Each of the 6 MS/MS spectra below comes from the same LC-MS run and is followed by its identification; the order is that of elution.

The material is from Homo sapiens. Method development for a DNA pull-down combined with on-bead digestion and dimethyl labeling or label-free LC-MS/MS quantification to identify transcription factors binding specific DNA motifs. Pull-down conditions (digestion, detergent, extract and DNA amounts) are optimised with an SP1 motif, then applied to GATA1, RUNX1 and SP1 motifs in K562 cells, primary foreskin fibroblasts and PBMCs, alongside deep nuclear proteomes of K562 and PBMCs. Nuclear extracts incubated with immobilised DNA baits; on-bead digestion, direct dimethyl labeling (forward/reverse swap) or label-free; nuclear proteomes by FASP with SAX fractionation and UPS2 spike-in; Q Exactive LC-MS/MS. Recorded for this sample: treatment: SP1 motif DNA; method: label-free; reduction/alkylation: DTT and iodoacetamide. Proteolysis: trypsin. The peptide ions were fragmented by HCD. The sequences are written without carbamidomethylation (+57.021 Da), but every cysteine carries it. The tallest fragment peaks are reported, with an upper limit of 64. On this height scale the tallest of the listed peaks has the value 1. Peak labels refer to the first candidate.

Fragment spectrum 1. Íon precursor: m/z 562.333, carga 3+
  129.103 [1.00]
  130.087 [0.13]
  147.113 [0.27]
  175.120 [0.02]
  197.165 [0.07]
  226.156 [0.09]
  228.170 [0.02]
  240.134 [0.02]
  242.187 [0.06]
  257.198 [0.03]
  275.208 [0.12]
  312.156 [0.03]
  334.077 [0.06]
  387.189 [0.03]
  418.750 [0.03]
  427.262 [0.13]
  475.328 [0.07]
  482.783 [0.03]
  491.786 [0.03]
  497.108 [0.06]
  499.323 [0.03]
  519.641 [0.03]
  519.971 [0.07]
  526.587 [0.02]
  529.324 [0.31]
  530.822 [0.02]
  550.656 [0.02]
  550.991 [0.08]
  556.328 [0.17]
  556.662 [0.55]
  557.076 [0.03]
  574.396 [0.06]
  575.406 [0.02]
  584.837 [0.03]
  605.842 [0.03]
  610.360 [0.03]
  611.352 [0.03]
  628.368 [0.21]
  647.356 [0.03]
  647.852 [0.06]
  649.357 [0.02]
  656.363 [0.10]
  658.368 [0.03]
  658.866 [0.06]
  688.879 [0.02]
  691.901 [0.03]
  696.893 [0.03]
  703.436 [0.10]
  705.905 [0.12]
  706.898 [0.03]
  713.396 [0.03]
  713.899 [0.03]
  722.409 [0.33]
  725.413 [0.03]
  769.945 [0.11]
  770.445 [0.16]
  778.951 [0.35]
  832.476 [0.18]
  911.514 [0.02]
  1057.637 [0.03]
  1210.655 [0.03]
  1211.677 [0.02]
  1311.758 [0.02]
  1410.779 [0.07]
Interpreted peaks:
  147.113 y1
  275.208 y2
  475.328 y4
  574.396 y5
  703.436 y6
  832.476 y7
  1057.637 y9
  529.324 y9 2+
  658.368 y11 2+
  722.409 y12 2+
  778.951 y13 2+
  242.187 b2
  499.323 b4
  628.368 b5
  725.413 b6
  427.262 b7 2+
  491.786 b8 2+
  1210.655 b10
  605.842 b10 2+
  656.363 b11 2+
  1410.779 b12
  705.905 b12 2+
  769.945 b13 2+
  129.103 y1-H2O
  130.087 y1-NH3
  257.198 y2-H2O
  584.837 y10-H2O 2+
  649.357 y11-H2O 2+
  713.396 y12-H2O 2+
  713.899 y12-NH3 2+
  770.445 y13-NH3 2+
  610.360 b5-H2O
  611.352 b5-NH3
  418.750 b7-NH3 2+
  482.783 b8-H2O 2+
  647.356 b11-H2O 2+
  647.852 b11-NH3 2+
  696.893 b12-H2O 2+
  556.328 parent-H2O 3+
  556.662 parent-NH3 3+
  226.156 internal PK
  228.170 internal VK
  387.189 internal KEE
Putative peptide: KIKEEPKEEVTVKK
Match probability: 0.99
Alternatives: none close
Backbone bonds with an ion: 13 of 13 | Protein's organism: Homo sapiens

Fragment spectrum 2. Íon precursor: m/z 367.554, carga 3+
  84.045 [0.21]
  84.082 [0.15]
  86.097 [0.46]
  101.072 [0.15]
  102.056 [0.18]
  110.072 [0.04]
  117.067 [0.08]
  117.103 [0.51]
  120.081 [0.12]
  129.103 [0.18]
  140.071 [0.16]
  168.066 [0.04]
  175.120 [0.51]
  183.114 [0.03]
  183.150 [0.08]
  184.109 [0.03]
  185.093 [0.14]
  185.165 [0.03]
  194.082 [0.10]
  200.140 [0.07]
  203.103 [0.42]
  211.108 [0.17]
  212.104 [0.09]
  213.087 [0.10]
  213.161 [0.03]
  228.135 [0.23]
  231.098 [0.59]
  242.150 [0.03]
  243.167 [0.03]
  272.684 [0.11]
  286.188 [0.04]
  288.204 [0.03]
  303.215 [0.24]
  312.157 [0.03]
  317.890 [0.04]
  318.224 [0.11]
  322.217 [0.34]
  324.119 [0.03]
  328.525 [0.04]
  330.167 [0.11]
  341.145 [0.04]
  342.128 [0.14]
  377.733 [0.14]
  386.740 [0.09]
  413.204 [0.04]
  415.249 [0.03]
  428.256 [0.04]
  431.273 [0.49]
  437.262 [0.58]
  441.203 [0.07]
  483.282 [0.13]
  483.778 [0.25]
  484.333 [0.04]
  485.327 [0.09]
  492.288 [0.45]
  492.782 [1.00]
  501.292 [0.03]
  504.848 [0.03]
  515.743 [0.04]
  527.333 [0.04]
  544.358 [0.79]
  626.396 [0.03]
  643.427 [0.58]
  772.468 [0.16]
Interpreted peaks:
  175.120 y1
  303.215 y2
  431.273 y3
  544.358 y4
  272.684 y4 2+
  643.427 y5
  322.217 y5 2+
  772.468 y6
  386.740 y6 2+
  437.262 y7 2+
  501.292 y8 2+
  228.135 b2
  286.188 y2-NH3
  527.333 y4-NH3
  626.396 y5-NH3
  377.733 y6-H2O 2+
  428.256 y7-H2O 2+
  492.288 y8-H2O 2+
  492.782 y8-NH3 2+
  211.108 b2-NH3
  312.157 b3-NH3
  441.203 b4-NH3
  200.140 a2
  185.165 internal VL-CO
  203.103 internal TE-CO
  213.087 internal TE-H2O
  213.161 internal VL
  231.098 internal TE
  242.150 internal LQ
  330.167 internal TEV
  84.045 E-H2O immonium
  84.082 K-NH3 immonium
  86.097 L/I immonium
  101.072 Q immonium
  102.056 E immonium
Putative peptide: VQTEVLQKR
Match probability: 0.99
Alternatives: none close
Backbone bonds with an ion: 8 of 8 | Protein's organism: Homo sapiens

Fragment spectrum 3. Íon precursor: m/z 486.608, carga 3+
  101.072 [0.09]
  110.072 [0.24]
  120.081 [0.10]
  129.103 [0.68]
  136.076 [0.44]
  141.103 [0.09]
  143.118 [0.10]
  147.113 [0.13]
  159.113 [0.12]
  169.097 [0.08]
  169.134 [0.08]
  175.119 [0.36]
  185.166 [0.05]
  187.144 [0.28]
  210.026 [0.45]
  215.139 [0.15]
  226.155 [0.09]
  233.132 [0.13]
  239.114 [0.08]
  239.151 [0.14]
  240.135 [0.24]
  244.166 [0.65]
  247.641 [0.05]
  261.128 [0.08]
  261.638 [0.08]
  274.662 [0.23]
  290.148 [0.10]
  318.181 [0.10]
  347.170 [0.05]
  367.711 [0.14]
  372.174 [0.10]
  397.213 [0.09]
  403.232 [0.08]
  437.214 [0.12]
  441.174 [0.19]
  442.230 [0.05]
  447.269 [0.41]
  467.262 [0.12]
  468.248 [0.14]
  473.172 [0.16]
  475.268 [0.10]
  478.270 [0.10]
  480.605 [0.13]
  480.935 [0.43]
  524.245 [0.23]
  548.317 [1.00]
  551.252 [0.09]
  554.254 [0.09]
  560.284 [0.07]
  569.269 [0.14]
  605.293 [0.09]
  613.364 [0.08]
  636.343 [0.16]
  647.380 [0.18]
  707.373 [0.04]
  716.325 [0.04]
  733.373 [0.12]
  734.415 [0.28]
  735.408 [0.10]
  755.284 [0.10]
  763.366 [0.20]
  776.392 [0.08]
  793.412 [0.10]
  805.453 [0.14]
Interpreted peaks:
  175.119 y1
  447.269 y4
  548.317 y5
  274.662 y5 2+
  647.380 y6
  734.415 y7
  367.711 y7 2+
  805.453 y8
  403.232 y8 2+
  478.270 y10-H2O 2+
  239.151 b2-H2O
  240.135 b2-NH3
  467.262 b4-H2O
  468.248 b4-NH3
  636.343 b6-NH3
  318.181 b6-H2O 2+
  707.373 b7-NH3
  397.213 b8-H2O 2+
  101.072 a1
  480.605 parent-H2O 3+
  480.935 parent-NH3 3+
  141.103 internal PA-CO
  169.097 internal PA
Putative peptide: QKLDPAASVTGSKR
Match probability: 0.90
Alternatives: none close
Backbone bonds with an ion: 6 of 13 | Protein's organism: Homo sapiens

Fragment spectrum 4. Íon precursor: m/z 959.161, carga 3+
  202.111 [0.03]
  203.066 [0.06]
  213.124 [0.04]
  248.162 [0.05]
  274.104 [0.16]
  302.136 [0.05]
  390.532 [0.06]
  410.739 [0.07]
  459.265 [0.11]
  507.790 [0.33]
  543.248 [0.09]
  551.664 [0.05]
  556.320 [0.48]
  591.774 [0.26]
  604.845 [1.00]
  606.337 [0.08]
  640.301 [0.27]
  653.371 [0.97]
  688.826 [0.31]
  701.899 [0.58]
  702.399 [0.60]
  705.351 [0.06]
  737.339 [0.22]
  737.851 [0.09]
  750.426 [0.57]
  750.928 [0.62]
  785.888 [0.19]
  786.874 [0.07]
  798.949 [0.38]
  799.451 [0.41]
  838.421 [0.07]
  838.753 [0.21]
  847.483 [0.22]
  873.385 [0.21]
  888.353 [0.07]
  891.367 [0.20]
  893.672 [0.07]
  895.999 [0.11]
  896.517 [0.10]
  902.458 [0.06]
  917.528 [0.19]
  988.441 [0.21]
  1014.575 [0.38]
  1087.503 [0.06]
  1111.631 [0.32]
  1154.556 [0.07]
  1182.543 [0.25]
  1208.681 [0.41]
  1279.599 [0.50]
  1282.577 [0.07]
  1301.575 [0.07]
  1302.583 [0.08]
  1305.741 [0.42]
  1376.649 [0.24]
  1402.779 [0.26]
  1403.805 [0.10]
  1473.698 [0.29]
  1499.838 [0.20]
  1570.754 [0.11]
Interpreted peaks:
  410.739 y8 2+
  917.528 y9
  459.265 y9 2+
  1014.575 y10
  507.790 y10 2+
  1111.631 y11
  556.320 y11 2+
  1208.681 y12
  604.845 y12 2+
  1305.741 y13
  653.371 y13 2+
  1402.779 y14
  701.899 y14 2+
  1499.838 y15
  750.426 y15 2+
  798.949 y16 2+
  847.483 y17 2+
  895.999 y18 2+
  988.441 b9
  543.248 b10 2+
  1182.543 b11
  591.774 b11 2+
  1279.599 b12
  640.301 b12 2+
  1376.649 b13
  688.826 b13 2+
  1473.698 b14
  1570.754 b15
  785.888 b15 2+
  873.385 b8-H2O
  702.399 y14 2+ iso1
  750.928 y15 2+ iso1
  799.451 y16 2+ iso1
Putative peptide: YAACRDPGPPPPPPPPPPPPPPPGLSPR
Match probability: 0.90
Alternatives: none close
Backbone bonds with an ion: 12 of 27 | Protein's organism: Homo sapiens

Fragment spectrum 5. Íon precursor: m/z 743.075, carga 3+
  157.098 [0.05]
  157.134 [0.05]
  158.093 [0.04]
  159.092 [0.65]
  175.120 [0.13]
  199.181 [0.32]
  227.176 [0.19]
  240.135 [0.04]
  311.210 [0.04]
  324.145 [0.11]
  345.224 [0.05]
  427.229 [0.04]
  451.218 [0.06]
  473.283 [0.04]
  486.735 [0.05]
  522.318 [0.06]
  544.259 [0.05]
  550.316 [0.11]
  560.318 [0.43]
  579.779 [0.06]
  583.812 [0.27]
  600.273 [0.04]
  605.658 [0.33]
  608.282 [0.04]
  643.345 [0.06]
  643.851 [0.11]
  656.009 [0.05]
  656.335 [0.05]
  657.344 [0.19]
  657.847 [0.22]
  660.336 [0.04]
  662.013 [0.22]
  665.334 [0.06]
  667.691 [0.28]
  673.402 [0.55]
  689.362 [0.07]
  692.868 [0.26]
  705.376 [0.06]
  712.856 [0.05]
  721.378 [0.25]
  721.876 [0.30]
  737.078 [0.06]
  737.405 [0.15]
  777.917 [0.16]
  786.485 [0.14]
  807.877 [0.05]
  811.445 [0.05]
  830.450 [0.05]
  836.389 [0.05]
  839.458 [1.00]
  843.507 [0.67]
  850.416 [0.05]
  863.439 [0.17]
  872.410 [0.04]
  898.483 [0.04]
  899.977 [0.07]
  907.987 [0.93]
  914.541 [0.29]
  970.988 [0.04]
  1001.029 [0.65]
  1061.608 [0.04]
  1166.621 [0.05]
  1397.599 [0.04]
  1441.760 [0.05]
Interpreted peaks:
  175.120 y1
  345.224 y3
  473.283 y4
  560.318 y5
  673.402 y6
  786.485 y7
  843.507 y8
  914.541 y9
  1061.608 y10
  839.458 y16 2+
  907.987 y17 2+
  605.658 y17 3+
  1001.029 y18 2+
  667.691 y18 3+
  227.176 b2
  550.316 b4
  1166.621 b10
  583.812 b10 2+
  657.344 b11 2+
  692.868 b12 2+
  721.378 b13 2+
  777.917 b14 2+
  158.093 y1-NH3
  830.450 y16-H2O 2+
  712.856 b13-NH3 2+
  199.181 a2
  522.318 a4
  737.078 parent-H2O 3+
  737.405 parent-NH3 3+
  324.145 internal WH
  159.092 W immonium
  657.847 b11 2+ iso1
  721.876 b13 2+ iso1
Putative peptide: LLWHGSRTTNFAGILSQGLR
Match probability: 0.99
Alternatives: none close
Backbone bonds with an ion: 12 of 19 | Protein's organism: Homo sapiens

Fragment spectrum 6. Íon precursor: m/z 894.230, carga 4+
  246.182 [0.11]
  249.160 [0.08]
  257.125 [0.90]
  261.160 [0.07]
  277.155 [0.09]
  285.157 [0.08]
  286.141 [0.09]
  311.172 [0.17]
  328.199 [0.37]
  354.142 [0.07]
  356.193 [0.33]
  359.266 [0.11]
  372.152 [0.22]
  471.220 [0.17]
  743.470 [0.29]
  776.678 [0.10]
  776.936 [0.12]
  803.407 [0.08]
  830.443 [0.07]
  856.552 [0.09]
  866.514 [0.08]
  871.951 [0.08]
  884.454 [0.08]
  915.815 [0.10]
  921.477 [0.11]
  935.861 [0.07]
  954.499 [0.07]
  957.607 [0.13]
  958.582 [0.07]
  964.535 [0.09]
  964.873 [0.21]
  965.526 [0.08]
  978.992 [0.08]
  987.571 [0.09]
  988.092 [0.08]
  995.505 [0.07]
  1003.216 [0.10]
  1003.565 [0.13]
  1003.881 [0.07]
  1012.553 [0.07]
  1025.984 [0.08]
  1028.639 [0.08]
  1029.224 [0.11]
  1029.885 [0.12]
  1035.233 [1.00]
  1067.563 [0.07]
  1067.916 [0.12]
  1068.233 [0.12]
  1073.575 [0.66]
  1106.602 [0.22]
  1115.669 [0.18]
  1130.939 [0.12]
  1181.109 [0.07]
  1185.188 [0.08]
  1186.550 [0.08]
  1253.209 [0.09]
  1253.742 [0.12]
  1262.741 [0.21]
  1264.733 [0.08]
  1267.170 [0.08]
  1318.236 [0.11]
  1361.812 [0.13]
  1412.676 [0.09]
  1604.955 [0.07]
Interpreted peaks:
  246.182 y2
  359.266 y3
  743.470 y7
  856.552 y8
  957.607 y9
  1028.639 y10
  1115.669 y11
  1262.741 y12
  1361.812 y13
  866.514 y17 2+
  1253.209 y24 2+
  964.535 y28 3+
  1035.233 y30 3+
  1073.575 y31 3+
  1106.602 y32 3+
  257.125 b4
  356.193 b5
  471.220 b6
  328.199 a5
  286.141 internal AVD
  354.142 internal EHS
  964.873 y28 3+ iso1
Putative peptide: GGAAVDPDSGLEHSAHVLEKGGKVFSATLGLVDIVK
Match probability: 0.90
Alternatives: none close
Backbone bonds with an ion: 15 of 35 | Protein's organism: Homo sapiens